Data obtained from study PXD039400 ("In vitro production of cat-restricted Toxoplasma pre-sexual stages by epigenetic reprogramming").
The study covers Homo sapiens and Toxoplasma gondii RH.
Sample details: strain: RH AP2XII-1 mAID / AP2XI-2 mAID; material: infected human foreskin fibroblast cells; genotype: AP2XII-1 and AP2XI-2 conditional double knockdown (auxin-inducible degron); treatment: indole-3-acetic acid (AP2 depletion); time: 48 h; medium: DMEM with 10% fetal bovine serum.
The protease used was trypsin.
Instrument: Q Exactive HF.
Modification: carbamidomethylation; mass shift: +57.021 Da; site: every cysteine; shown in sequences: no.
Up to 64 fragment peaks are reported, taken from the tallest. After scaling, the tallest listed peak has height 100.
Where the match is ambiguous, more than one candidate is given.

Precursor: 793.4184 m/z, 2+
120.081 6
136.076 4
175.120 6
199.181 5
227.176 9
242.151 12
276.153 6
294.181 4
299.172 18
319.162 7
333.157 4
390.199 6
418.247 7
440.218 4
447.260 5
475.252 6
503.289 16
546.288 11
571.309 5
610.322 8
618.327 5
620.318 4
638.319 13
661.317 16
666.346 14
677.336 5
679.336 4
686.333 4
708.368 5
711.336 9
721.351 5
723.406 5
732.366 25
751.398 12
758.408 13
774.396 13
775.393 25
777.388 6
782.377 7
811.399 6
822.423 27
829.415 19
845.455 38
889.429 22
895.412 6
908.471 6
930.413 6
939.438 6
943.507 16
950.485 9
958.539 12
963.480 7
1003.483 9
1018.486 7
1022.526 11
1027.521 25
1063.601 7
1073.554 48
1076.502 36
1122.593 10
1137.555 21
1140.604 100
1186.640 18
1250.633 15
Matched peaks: 319.162 [y3], 390.199 [y4], 503.289 [y5], 666.346 [y6], 829.415 [y7], 1140.604 [y10], 242.151 [b2], 299.172 [b3], 1122.593 [y10-H2O], 333.157 [internal QGF], 440.218 [internal LYY], 638.319 [internal PTLYY], 120.081 [imm. F], 136.076 [imm. Y]
Rank 1: IQGFPTLYYLAN[Deamidated]GK 85% / anything else 15%
PTMs: deamidation on N12; Elemental formula: C76H112N16O21; Calculated mass: 1584.8188 Da; Error: +2.2 ppm; Explained intensity: 28%; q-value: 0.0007; Protein: Thioredoxin domain-containing protein (BN1205_004650, B9PPS0); Location: 197-210; Order not fixed by the main ion series: I1-Q2, P5-L7, N12-K14